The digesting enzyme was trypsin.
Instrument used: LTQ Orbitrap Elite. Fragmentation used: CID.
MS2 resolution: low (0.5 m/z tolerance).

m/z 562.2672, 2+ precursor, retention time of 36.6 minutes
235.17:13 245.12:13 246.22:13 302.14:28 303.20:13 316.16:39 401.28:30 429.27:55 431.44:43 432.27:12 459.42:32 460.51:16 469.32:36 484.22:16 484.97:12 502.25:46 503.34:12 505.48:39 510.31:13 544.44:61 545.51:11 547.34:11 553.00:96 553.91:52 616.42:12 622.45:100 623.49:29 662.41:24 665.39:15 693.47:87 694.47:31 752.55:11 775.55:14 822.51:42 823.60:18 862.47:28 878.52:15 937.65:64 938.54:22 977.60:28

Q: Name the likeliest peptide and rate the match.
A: DADEAYNVVK
Reliability: very high, 99%
Lower-ranked matches: none

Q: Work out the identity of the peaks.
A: 246.22 [y(2)]; 459.42 [y(4)]; 622.45 [y(5)]; 693.47 [y(6)]; 822.51 [y(7)]; 937.65 [y(8)]; 469.32 [y(8)^2]; 302.14 [b(3)]; 502.25 [b(5)]; 665.39 [b(6)]; 878.52 [b(8)]; 977.60 [b(9)]; 484.22 [b(5)-H2O]; 553.00 [prec-H2O^2]; 503.34 [b(5) 13C]; 623.49 [y(5) 13C]; 694.47 [y(6) 13C]; 823.60 [y(7) 13C]; 938.54 [y(8) 13C]

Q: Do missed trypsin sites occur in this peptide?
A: Zero missed sites.